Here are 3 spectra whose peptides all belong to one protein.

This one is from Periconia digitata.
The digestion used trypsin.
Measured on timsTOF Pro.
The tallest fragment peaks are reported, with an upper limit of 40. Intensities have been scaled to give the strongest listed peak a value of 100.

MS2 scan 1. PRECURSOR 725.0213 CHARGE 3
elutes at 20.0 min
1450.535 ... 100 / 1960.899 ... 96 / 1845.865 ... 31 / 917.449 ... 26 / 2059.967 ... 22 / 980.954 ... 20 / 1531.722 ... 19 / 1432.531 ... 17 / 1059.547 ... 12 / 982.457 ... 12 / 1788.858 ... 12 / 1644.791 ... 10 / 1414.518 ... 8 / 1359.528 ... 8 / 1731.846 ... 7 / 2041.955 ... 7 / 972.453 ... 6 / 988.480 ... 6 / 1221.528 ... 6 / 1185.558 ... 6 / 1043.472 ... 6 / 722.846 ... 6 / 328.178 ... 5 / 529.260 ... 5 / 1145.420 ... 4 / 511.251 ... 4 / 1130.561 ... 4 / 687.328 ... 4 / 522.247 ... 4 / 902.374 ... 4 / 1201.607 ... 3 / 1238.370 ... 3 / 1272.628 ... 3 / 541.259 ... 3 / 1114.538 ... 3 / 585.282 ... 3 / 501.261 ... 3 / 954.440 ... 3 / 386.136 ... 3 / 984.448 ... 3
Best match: IVDGGSLSGDAAAAAPVDKEDSK [99%]
Annotation:
- 501.261: a6
- 511.251: b6-H2O
- 529.260: b6
- 687.328: y22+++
- 722.846: y15++
- 917.449: y8
- 954.440: b11-H2O
- 972.453: b11
- 980.954: y21++
- 988.480: y9
- 1059.547: y10
- 1114.538: b13
- 1130.561: y11
- 1185.558: b14
- 1201.607: y12
- 1272.628: y13
- 1531.722: y16
- 1644.791: y17
- 1731.846: y18
- 1788.858: y19
- 1845.865: y20
- 1960.899: y21
- 2041.955: y22-H2O
- 2059.967: y22

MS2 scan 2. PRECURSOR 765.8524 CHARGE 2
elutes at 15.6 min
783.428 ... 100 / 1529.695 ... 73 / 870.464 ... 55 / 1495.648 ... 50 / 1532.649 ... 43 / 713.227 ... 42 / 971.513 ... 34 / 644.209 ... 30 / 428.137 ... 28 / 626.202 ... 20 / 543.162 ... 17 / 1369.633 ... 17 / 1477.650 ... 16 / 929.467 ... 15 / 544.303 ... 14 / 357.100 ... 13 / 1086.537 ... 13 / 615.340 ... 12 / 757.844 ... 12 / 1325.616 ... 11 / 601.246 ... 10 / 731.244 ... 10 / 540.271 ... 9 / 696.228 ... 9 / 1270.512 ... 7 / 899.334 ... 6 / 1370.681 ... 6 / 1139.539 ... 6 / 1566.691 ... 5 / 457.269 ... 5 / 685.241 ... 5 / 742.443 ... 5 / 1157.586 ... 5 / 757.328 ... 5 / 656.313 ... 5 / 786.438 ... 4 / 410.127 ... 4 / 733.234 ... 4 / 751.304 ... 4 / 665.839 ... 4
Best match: SNGDADTSPAASGGVPK [95%]
Annotation:
- 357.100: b4-NH3
- 428.137: b5-NH3
- 457.269: y5
- 543.162: b6-NH3
- 544.303: y6
- 615.340: y7
- 644.209: b7-NH3
- 656.313: y15-H2O++
- 731.244: b8-NH3
- 757.328: precursor-NH3++
- 783.428: y9
- 870.464: y10
- 899.334: b10-NH3
- 971.513: y11
- 1086.537: y12
- 1139.539: y13-H2O
- 1157.586: y13
- 1270.512: b15-NH3

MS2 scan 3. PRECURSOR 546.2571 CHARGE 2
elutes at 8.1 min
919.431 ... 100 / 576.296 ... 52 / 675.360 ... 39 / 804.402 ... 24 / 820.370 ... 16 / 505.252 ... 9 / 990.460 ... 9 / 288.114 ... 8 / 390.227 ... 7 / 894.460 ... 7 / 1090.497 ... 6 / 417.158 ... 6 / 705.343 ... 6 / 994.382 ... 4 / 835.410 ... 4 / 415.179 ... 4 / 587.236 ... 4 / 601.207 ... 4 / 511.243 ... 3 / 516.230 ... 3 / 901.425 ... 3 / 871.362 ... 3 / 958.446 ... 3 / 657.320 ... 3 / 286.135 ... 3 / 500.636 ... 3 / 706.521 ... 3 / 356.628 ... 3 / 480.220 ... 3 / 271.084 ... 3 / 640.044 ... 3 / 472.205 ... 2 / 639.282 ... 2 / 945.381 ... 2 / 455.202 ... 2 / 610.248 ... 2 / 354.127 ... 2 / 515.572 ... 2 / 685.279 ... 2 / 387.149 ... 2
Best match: TADEVADTAAK [99%]
Annotation:
- 286.135: internal VAD
- 288.114: b3
- 390.227: y4
- 415.179: internal ADEV
- 417.158: b4
- 505.252: y5
- 516.230: b5
- 576.296: y6
- 675.360: y7
- 804.402: y8
- 901.425: y9-H2O
- 919.431: y9
- 990.460: y10

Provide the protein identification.
thioredoxin-dependent peroxiredoxin (PDIGIT_LOCUS11305, A0A9W4XN91).

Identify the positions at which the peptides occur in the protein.
SNGDADTSPAASGGVPK (51-67), IVDGGSLSGDAAAAAPVDKEDSK (212-234), TADEVADTAAK (241-251).

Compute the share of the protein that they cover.
Coverage 20% (51/257 residues).